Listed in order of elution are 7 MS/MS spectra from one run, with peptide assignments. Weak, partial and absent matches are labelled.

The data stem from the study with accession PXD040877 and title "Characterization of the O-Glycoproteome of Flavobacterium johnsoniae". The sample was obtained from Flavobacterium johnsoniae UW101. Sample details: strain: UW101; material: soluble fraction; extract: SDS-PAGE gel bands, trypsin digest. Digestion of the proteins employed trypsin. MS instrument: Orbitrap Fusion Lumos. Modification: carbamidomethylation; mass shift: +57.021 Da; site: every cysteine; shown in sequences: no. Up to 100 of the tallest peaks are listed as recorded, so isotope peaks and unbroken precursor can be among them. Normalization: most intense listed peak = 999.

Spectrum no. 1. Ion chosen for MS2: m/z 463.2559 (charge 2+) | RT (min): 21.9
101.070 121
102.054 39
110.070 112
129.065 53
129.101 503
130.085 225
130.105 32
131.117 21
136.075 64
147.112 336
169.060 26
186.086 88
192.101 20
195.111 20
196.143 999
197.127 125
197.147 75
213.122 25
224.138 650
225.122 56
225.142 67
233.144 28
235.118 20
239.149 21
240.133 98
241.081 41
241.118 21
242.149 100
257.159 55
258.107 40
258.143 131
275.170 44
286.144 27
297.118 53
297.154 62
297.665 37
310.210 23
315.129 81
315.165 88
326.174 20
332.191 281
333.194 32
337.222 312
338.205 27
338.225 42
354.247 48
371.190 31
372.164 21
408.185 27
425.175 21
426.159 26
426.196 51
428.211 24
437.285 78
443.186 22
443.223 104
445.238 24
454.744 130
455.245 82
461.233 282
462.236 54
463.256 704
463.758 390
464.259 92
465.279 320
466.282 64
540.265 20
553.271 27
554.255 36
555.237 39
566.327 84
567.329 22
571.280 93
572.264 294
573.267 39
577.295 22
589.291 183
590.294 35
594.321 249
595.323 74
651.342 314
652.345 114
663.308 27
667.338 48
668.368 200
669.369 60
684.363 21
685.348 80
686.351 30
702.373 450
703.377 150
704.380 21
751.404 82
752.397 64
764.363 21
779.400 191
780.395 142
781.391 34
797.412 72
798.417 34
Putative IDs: no peptide assigned

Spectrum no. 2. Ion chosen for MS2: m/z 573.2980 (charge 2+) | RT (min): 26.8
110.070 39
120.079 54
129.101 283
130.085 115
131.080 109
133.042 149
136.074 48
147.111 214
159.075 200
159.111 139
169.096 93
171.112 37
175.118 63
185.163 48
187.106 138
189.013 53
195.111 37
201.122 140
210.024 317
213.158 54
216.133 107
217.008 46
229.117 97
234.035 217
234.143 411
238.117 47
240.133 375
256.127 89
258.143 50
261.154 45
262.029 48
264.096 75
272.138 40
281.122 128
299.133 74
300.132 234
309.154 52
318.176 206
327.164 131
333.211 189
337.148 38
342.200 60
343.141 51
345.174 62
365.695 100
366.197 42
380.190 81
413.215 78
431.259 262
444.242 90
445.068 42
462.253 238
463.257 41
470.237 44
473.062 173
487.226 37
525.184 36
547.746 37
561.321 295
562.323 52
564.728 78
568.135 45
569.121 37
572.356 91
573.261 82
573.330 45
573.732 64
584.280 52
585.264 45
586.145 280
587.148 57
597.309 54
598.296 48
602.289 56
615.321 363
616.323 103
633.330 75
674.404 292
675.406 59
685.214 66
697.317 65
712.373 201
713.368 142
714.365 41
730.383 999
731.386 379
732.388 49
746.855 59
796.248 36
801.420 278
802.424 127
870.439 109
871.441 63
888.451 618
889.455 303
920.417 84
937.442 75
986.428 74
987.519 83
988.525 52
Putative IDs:
- ASVSAPW[Oxidation]LGNK	0.75
Fragment matches: y1-H2O 129.101, y1-NH3 130.085, a2 131.080, y1 147.111, b2 159.075, internal-SAP-H2O 238.117, b3-H2O 240.133, internal-SAP 256.127, b3 258.143, y2 261.154, y3 318.176, b4-H2O 327.164, b4 345.174, y6^2+ 365.695, y6^2+ 13C 366.197, internal-PW[Oxidation]L 413.215, y4 431.259, internal-PW[Oxidation]LG 470.237, internal-W[Oxidation]LGN 487.226, internal-PW[Oxidation]LGN 584.280, y5 633.330, y6 730.383, y6 13C 731.386, y6 13C2 732.388, y7 801.420, y7 13C 802.424, y8-H2O 870.439, y8-H2O 13C 871.441, y8 888.451, y8 13C 889.455, y9 987.519, y9 13C 988.525

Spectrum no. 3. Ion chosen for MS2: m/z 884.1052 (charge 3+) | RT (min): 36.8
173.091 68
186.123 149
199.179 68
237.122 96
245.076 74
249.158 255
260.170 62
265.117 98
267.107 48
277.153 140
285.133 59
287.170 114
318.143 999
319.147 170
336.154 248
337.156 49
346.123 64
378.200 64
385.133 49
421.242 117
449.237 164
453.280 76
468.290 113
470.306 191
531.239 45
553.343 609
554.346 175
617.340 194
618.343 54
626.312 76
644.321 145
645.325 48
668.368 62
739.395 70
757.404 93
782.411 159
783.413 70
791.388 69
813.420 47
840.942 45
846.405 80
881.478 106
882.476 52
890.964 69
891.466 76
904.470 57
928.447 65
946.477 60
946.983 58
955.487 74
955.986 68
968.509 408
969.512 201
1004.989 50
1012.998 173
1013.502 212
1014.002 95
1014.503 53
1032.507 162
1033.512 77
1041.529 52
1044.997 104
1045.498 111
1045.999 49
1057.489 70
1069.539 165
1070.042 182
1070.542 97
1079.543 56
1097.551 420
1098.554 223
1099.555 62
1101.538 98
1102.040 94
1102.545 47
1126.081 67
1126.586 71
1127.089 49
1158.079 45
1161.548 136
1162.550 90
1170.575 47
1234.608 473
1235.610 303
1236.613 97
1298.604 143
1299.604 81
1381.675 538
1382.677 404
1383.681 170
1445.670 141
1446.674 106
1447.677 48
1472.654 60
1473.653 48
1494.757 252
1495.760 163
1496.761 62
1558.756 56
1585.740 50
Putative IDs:
- ATYLIDETGKIFHESVNDM[Oxidation]PLGR[Dimethyl]	0.90
Fragment matches: b2 173.091, y1-NH3 186.123, y2 260.170, internal-TGK 287.170, b3-H2O 318.143, b3-H2O 13C 319.147, b3 336.154, b3 13C 337.156, internal-DET 346.123, internal-TYL 378.200, a4 421.242, b4 449.237, y4-NH3 453.280, y4 470.306, y5-CH4SO 553.343, y5-CH4SO 13C 554.346, y5 617.340, y5 13C 618.343, y6-CH4SO 668.368, y7-CH4SO 782.411, y7-CH4SO 13C 783.413, y7 846.405, y8-CH4SO 881.478, y8-CH4SO 13C 882.476, y8-NH3 928.447, y9-CH4SO 968.509, y9-CH4SO 13C 969.512, y18-CH4SO^2+ 1012.998, y18-CH4SO^2+ 13C 1013.502, y18-CH4SO^2+ 13C2 1014.002, y18-CH4SO^2+ 13C3 1014.503, y9 1032.507, y9 13C 1033.512, y18^2+ 1044.997, y18^2+ 13C 1045.498, y18^2+ 13C2 1045.999, y19-CH4SO^2+ 1069.539, y19-CH4SO^2+ 13C 1070.042, y19-CH4SO^2+ 13C2 1070.542, y10-CH4SO 1097.551, y10-CH4SO 13C 1098.554, y10-CH4SO 13C2 1099.555, y19^2+ 1101.538, y19^2+ 13C 1102.040, y19^2+ 13C2 1102.545, y20-CH4SO^2+ 1126.081, y20-CH4SO^2+ 13C 1126.586, y20-CH4SO^2+ 13C2 1127.089, y20^2+ 1158.079, y10 1161.548, y10 13C 1162.550, y11-CH4SO 1234.608, y11-CH4SO 13C 1235.610, y11-CH4SO 13C2 1236.613, y11 1298.604, y11 13C 1299.604, y12-CH4SO 1381.675, y12-CH4SO 13C 1382.677, y12-CH4SO 13C2 1383.681, y12 1445.670, y12 13C 1446.674, y12 13C2 1447.677, y13-CH4SO 1494.757, y13-CH4SO 13C 1495.760, y13-CH4SO 13C2 1496.761, y13 1558.756

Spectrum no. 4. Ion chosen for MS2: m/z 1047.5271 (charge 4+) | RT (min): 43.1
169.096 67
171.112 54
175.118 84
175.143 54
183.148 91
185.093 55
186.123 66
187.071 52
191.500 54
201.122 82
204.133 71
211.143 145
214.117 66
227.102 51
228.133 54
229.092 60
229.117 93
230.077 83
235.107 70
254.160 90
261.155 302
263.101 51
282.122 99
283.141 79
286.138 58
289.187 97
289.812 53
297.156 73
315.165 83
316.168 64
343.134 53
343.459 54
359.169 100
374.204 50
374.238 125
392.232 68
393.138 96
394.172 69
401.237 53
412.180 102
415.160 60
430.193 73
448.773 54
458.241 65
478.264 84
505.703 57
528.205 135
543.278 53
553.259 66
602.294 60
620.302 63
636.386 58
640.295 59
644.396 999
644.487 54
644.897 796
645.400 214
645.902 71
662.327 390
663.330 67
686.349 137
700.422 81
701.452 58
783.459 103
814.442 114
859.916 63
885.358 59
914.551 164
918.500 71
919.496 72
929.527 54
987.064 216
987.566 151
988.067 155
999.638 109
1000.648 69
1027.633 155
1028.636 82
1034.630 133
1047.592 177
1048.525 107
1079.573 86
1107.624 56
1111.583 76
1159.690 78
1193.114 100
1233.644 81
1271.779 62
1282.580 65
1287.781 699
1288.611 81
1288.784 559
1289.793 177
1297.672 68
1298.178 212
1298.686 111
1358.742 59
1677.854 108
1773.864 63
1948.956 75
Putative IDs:
- IDGN[Deamidated]GISFM[Oxidation]GEEQEDAYVLKPFNVLDPRPHVLTIIGGK isolated at M+1	0.60
Fragment matches: y2-H2O 186.123, a2 201.122, y2 204.133, internal-IGG 228.133, b2 229.117, internal-GN[Deamidated]G 230.077, y3 261.155, b3 286.138, internal-PFN 359.169, y4 374.238, internal-PFNV 458.241, b6-H2O 553.259, b7-H2O 640.295, y12^2+ 644.396, y12^2+ 13C 644.897, y12^2+ 13C2 645.400, y12^2+ 13C3 645.902, internal-PFNVLD 686.349, internal-PRPHVL 700.422, y7 701.452, y17-H2O^2+ 929.527, y18^2+ 987.064, y18^2+ 13C 987.566, y18^2+ 13C2 988.067, y10 1034.630, y12 1287.781, y12 13C 1288.784, y12 13C2 1289.793

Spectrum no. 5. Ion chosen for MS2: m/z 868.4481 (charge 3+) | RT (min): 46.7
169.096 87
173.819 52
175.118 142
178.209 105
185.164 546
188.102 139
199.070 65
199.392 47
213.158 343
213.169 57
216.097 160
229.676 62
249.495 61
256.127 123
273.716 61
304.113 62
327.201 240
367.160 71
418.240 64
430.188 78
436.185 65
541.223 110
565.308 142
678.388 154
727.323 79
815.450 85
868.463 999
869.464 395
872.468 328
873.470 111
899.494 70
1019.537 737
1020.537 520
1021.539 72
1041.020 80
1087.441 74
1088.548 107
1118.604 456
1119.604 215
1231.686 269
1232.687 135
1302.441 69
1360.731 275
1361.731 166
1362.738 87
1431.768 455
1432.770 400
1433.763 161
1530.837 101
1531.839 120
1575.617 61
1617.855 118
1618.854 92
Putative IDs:
- VINTPASSSESVAELVFGHLFSGVR	0.99
Termini: one end was not made by the enzyme
Fragment matches: internal-PA 169.096, y1 175.118, a2 185.164, internal-NT-CO 188.102, b2 213.158, internal-NT 216.097, internal-PAS 256.127, internal-SSE 304.113, b3 327.201, y4 418.240, internal-PASSS 430.188, y5 565.308, y6 678.388, y7 815.450, y8 872.468, y8 13C 873.470, y9 1019.537, y9 13C 1020.537, y9 13C2 1021.539, y21^2+ 1088.548, y10 1118.604, y10 13C 1119.604, y11 1231.686, y11 13C 1232.687, y12 1360.731, y12 13C 1361.731, y12 13C2 1362.738, y13 1431.768, y13 13C 1432.770, y13 13C2 1433.763, y14 1530.837, y14 13C 1531.839, y15 1617.855, y15 13C 1618.854

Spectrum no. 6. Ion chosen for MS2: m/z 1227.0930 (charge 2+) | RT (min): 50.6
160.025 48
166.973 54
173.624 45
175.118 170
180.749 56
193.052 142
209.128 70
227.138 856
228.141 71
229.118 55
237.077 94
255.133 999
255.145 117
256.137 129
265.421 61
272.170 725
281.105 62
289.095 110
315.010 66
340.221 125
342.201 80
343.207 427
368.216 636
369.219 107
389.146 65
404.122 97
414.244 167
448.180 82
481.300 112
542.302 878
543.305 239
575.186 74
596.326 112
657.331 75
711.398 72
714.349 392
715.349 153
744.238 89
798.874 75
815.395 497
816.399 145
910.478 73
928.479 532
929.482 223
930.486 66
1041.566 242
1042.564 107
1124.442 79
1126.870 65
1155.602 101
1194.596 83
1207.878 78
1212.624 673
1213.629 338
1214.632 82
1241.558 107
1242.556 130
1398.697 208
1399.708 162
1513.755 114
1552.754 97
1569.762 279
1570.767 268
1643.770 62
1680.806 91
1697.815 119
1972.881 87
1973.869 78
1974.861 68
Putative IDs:
- [Delta:H(2)C(2)]-DLLIDCQGNWGNILTGDGAAAPR	0.80
Fragment matches: y1 175.118, a2 227.138, a2 13C 228.141, internal-ID 229.118, b2 255.133, y2-NH3 255.145, b2 13C 256.137, y2 272.170, internal-CQ 289.095, a3 340.221, internal-LID 342.201, y3 343.207, b3 368.216, b3 13C 369.219, internal-IDC 389.146, internal-DCQ 404.122, y4 414.244, b4 481.300, y6 542.302, y6 13C 543.305, b5 596.326, y7 657.331, y8 714.349, y8 13C 715.349, y9 815.395, y9 13C 816.399, y10 928.479, y10 13C 929.482, y10 13C2 930.486, y11 1041.566, y11 13C 1042.564, y12 1155.602, y13 1212.624, y13 13C 1213.629, y13 13C2 1214.632, b10 1241.558, b10 13C 1242.556, y14 1398.697, y14 13C 1399.708, y16-NH3 1552.754, y16 1569.762, y16 13C 1570.767, y17-NH3 1680.806, y17 1697.815, y19 1972.881, y19 13C 1973.869, y19 13C2 1974.861

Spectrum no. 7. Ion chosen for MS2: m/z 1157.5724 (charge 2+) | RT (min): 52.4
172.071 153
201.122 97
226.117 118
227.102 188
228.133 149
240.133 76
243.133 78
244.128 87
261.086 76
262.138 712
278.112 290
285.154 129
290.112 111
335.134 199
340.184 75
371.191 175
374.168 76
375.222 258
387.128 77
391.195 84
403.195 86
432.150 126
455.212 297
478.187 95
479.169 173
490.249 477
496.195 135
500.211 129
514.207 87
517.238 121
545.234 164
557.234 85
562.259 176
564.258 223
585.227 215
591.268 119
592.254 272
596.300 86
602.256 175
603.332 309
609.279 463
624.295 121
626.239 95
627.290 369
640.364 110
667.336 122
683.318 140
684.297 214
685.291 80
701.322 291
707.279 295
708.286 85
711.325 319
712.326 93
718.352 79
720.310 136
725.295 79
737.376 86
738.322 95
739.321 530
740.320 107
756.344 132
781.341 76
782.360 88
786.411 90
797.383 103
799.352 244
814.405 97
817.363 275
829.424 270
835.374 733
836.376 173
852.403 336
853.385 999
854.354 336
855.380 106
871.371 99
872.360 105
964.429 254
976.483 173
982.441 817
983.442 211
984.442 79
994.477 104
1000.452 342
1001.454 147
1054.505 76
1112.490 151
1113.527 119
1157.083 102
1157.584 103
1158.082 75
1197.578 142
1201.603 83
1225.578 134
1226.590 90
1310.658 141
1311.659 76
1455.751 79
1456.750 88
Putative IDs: no peptide assigned